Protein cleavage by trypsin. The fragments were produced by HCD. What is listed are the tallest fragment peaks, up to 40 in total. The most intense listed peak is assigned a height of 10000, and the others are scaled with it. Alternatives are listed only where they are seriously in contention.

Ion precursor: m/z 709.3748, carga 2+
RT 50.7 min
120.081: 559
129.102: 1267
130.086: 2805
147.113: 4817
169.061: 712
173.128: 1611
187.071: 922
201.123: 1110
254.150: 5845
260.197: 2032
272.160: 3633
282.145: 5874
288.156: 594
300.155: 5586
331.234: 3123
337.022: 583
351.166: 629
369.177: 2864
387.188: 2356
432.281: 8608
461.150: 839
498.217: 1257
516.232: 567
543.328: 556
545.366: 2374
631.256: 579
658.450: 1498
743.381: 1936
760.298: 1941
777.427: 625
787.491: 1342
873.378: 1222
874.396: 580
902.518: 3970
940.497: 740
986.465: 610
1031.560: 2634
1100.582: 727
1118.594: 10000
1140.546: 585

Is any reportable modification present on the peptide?
Yes (acetylation on the N-terminus).

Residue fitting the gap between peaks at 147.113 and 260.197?
The residue matching the gap of 113.084 is leucine or isoleucine (L/I), residue mass 113.084.

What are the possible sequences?
(ac)-GSISEDELITAIK - almost certain, 99%

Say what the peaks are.
y10 1118.59, y4 432.28, b3-H2O 282.15, b3 300.16, y1 147.11, y8 902.52, a3 272.16, y3 331.23, b4-H2O 369.18, y1-NH3 130.09, y9 1031.56, y5 545.37, b4 387.19, y2 260.20, b7 760.30, internal SI-CO 173.13, y6 658.45, y7 787.49, y1-H2O 129.10, b5-H2O 498.22, b8 873.38, internal SI 201.12, b2 187.07, internal SEDE 461.15, y10-H2O 1100.58, b2-H2O 169.06, b9 986.47, internal SIS 288.16, b11-H2O 1140.55, b6 631.26, b5 516.23

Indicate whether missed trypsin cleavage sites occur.
Missed sites: 0.

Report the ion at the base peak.
The annotation at m/z 1118.594 is y10, which stands for the last 10 residues (SEDELITAIK), charge 1+.

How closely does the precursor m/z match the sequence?
The calculated m/z is 709.3747, so the error is +0.2 ppm.

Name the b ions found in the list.
b2, b3, b4, b5, b6, b7, b8 and b9.